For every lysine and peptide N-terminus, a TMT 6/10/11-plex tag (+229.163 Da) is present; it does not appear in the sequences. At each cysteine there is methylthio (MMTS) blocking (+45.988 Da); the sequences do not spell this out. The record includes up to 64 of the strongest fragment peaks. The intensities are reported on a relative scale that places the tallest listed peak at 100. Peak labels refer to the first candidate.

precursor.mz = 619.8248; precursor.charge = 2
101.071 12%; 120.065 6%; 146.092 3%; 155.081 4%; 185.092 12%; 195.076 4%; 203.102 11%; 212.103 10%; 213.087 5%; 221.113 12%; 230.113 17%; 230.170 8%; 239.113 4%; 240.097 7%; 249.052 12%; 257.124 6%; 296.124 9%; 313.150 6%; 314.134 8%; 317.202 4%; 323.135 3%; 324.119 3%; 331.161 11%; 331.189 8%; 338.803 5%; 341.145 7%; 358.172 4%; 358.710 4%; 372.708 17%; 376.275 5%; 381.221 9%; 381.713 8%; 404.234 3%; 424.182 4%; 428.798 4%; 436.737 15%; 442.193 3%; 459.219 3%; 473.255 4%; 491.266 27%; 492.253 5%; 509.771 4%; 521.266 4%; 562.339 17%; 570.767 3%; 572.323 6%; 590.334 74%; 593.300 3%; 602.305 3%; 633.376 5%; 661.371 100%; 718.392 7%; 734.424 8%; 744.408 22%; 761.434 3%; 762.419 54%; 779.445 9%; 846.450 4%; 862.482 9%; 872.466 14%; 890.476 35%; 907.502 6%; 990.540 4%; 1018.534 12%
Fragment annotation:
120.065	y_1 +T
221.113	y_2 +T
317.202	b_1 +S
404.234	b_2 +S
491.266	b_3 +S
590.334	b_4 +V
661.371	b_5 +A
762.419	b_6 +T
890.476	b_7 +Q
1018.534	b_8 +Q
203.102	y_2-H2O
331.161	y_3-H2O
459.219	y_4-H2O
473.255	b_3-H2O
572.323	b_4-H2O
744.408	b_6-H2O
872.466	b_7-H2O
562.339	a_4
633.376	a_5
734.424	a_6
862.482	a_7
990.540	a_8
212.103	TQ-H2O internal
230.113	TQ internal
257.124	QQ internal
358.172	TQQ internal
101.071	Q immonium
230.170	intact tag
Suggested sequence: SSSVATQQTT [99%]
Precursor mass error: -0.2 ppm; Bond coverage: 9 of 9; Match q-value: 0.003; Observed mass: 1237.635 Da; Residues the ladder does not order: none

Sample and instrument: Origin (species): Mus musculus. The study asks how the natural compound Corylin delays aging in mice, using proteome, phosphoproteome and lysine acetylome profiling of quadriceps, kidney and liver from male and female mice. Young, aged, and aged Corylin-treated mice are compared, with samples multiplexed by TMT 10-plex labeling alongside a pooled reference channel. These runs are the phosphoproteome part. The sample: strain: C57BL/6J; material: quadriceps muscle; extract: TiO2 phosphopeptide enrichment (acetyl-lysine flow-through); sex: female; mixed groups: young, aged, aged + Corylin, pooled reference. Enzyme: trypsin. The instrument was Orbitrap Fusion Lumos.